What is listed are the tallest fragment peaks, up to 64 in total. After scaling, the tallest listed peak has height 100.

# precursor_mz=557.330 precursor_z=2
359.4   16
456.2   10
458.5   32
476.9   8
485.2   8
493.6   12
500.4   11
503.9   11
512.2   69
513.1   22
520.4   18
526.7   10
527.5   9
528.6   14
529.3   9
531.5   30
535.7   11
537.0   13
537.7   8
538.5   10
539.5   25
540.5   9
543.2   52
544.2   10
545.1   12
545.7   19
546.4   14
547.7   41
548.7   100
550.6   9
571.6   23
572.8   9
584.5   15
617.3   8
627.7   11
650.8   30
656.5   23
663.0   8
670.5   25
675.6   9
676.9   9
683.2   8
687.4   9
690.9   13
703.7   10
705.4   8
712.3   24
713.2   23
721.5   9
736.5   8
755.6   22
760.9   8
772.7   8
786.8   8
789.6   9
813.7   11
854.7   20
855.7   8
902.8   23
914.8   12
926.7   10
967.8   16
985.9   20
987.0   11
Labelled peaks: 359.4 = y_3, 458.5 = y_4, 543.2 = b_6, 544.2 = b_6 M+1, 548.7 = parent-H2O^2, 571.6 = y_5, 572.8 = y_5 M+1, 656.5 = b_7, 670.5 = y_6, 755.6 = b_8, 854.7 = b_9, 855.7 = b_9 M+1, 914.8 = y_8, 967.8 = b_10 or y_9-H2O, 985.9 = y_9, 987.0 = y_9 M+1
Putative IDs:
- GAADEVLVVLK - confident, 99%
Mods: none
Theoretical neutral mass: 1112.6441 Da
Bond coverage: 7 of 10
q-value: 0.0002
Neutral mass: 1112.645 Da
Order not shown by the fragments: G1-A2, D4-E5, L10-K11

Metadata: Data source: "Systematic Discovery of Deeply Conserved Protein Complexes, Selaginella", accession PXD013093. Sample origin: Selaginella moellendorffii. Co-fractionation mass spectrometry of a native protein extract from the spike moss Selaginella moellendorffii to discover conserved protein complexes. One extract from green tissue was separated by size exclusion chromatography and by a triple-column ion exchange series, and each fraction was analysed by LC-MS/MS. Sample conditions: run type: fraction series; material: green tissue; extract: native protein extract, size exclusion chromatography; fraction: SEC fraction 03. The digest was prepared with trypsin. Recorded on Orbitrap Fusion Lumos. Fragment m/z values are accurate only to about 0.5.